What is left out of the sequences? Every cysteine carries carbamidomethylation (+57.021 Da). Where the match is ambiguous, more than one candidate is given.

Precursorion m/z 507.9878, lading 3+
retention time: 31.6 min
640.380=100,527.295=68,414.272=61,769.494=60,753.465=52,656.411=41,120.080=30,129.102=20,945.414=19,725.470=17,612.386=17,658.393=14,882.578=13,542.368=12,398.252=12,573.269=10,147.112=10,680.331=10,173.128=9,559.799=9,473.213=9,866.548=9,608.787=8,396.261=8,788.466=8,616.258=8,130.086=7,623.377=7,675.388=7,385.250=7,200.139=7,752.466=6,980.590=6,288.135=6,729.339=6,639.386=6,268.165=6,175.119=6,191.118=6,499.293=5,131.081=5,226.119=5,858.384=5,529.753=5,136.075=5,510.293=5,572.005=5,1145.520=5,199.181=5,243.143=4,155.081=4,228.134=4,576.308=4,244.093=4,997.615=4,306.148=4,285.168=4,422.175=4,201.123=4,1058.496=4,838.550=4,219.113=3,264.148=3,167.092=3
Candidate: RQLELILNKPGLK (confidence 99%)
Calculated mass: 1520.9402 Da; Precursor error: +0.9 ppm; Explained intensity: 70%; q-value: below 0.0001; Species: Mus musculus
Annotated peaks:
129.102 y1-H2O
130.086 y1-NH3
147.112 y1
155.081 int PG
191.118 b3-NH3(2+)
200.139 int LN-CO
228.134 int LN
264.148 b4(2+)
268.165 int PGL
285.168 b2
385.250 y7(2+)
396.261 y4-H2O
398.252 b3
414.272 y4
527.295 b4
542.368 y5
612.386 a5
623.377 b11-NH3(2+)
639.386 y6-NH3
640.380 b5
656.411 y6
725.470 a6
752.466 y7-NH3
753.465 b6
769.494 y7
838.550 a7
866.548 b7
882.578 y8
980.590 b8

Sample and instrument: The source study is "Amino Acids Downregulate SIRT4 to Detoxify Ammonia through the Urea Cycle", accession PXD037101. Sample source (organism): Mus musculus. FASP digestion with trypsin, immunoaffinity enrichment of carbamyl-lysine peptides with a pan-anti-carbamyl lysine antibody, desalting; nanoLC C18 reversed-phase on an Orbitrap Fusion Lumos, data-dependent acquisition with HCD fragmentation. Sample details: material: liver; extract: carbamyl-lysine peptide immunoenrichment. The proteins had been digested by trypsin. MS2 spectra: HCD, acquired on Orbitrap Fusion Lumos.